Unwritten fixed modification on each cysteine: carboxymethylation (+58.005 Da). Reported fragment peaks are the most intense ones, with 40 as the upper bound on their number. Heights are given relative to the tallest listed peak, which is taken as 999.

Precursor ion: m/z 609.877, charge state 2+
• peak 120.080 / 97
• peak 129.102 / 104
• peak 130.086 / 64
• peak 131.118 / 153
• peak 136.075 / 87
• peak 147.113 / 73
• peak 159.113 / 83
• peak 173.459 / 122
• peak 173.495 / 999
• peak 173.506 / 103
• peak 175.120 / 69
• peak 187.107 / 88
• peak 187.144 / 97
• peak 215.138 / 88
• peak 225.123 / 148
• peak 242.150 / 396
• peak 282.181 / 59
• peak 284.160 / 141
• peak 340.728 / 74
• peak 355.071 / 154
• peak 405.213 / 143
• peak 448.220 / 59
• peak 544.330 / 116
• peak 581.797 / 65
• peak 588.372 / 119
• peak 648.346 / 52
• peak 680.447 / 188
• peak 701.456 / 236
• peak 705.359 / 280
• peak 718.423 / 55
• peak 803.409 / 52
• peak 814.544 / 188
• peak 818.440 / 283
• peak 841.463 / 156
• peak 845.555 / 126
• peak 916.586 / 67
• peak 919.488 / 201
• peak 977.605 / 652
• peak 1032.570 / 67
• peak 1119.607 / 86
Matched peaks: y1-H2O (129.102) | y1-NH3 (130.086) | imm. Y (136.075) | y1 (147.113) | b2-NH3 (225.123) | b2 (242.150) | b3 (405.213) | y9-H2O^2 (544.330) | y5 (588.372) | y6 (701.456) | y7 (814.544) | y8 (977.605)
Best hit: LQYIITNILK, probability 0.99
Modified residues: none
Elemental formula: C58H99N13O15
Theoretical neutral mass: 1217.7384 Da
Explained intensity: 36%
Organism: Sus scrofa
Observed mass: 1217.739 Da

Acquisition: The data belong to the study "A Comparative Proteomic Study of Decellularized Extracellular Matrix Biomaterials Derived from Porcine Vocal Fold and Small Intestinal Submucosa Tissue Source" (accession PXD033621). Taxon: Sus scrofa. Sample conditions: material: vocal fold; treatment: decellularized. Proteins were proteolysed with trypsin. Recorded on Orbitrap Fusion.